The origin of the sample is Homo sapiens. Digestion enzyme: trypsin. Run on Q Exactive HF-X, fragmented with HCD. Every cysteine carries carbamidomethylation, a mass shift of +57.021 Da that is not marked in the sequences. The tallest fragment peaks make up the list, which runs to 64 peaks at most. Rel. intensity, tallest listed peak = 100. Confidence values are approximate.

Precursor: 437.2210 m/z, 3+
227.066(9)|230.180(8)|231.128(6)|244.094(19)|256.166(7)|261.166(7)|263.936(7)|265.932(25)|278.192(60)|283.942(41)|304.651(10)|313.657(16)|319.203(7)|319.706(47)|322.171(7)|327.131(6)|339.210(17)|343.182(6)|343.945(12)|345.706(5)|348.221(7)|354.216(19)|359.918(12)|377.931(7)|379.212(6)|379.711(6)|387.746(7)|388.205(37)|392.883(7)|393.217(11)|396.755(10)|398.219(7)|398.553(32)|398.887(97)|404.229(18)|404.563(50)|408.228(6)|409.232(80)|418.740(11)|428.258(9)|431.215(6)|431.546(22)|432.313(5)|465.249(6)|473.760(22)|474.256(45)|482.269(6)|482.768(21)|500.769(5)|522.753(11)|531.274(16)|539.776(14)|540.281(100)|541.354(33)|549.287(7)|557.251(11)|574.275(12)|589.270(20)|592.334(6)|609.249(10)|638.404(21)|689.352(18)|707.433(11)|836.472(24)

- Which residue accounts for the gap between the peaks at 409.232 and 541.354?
  The spacing of 132.122 matches lysine (K) with a SILAC label, whose residue mass is 132.120.

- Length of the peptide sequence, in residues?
  Peptide length = 10 residues.

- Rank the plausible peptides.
  K[+4.0251]DQES[+79.9663]PK[+4.0251]MPR[+6.0201] (high)

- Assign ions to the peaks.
  PK[+4.0251] internal: 230.180
b(2)-NH3: 231.128
DQ internal: 244.094
y(2)-NH3: 261.166
y(2): 278.192
y(5)++: 319.706
a(3): 348.221
y(6)-H3PO4++: 354.216
precursor-H3PO4+++: 404.563
y(3): 409.232
y(7)-H3PO4++: 418.740
precursor-H2O+++: 431.215
precursor-NH3+++: 431.546
y(8)-H3PO4++: 482.768
y(8)-H2O++: 522.753
y(9)-H3PO4++: 540.281
y(4): 541.354
b(5)-H3PO4: 574.275
y(9)++: 589.270
y(5): 638.404
y(6)-H3PO4: 707.433
y(7)-H3PO4: 836.472

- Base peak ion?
  Ion y(9)-H3PO4++ is the peak at m/z 540.281: the last 9 residues (DQESPKMPR), charge 2+ after loss of phosphoric acid.

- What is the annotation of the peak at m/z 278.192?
  m/z 278.192 represents y(2), namely the last 2 residues (PR), charge 1+.

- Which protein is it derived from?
  Phosphatidylinositol 3,4,5-trisphosphate 5-phosphatase 1 (INPP5D, Q92835), residues 1035 to 1044.

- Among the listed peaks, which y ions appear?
  y2, y3, y4, y5 and y9.